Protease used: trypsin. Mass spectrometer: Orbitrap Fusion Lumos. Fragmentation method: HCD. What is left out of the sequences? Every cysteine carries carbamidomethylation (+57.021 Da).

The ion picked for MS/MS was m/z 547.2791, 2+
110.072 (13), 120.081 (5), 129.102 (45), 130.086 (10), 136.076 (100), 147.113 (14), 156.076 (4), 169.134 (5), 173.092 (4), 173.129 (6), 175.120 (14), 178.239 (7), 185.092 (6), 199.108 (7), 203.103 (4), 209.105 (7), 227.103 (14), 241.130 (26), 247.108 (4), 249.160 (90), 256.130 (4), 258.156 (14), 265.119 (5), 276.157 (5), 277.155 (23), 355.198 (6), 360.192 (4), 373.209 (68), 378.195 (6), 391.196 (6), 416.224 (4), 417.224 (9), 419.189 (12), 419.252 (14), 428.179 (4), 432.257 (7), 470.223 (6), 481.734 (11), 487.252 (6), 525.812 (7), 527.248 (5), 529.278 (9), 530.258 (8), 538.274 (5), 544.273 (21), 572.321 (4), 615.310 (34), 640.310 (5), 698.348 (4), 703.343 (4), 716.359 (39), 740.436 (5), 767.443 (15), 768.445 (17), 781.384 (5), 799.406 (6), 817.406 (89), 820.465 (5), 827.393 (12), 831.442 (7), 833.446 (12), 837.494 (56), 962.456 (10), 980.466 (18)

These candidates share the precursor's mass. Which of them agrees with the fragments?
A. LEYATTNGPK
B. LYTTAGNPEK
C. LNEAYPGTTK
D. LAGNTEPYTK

B (LYTTAGNPEK). Count the b and y ions that match: 2 for A, 10 for B, 2 for C and 2 for D.

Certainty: 99%
Marked peaks:
129.102  y1-H2O
130.086  y1-NH3
136.076  imm(Y)
147.113  y1
173.092  TA internal
185.092  TT-H2O internal
199.108  PE-CO internal
203.103  TT internal
227.103  PE internal
247.108  YT-H2O internal
249.160  a2
265.119  YT internal
276.157  y2
277.155  b2
355.198  y3-H2O
360.192  b3-H2O
373.209  y3
470.223  y4-NH3
481.734  y9-H2O^2
487.252  y4
527.248  y5-NH3
538.274  p-H2O^2
544.273  y5
615.310  y6
698.348  y7-H2O
703.343  b7-H2O
716.359  y7
817.406  y8
962.456  y9-H2O
980.466  y9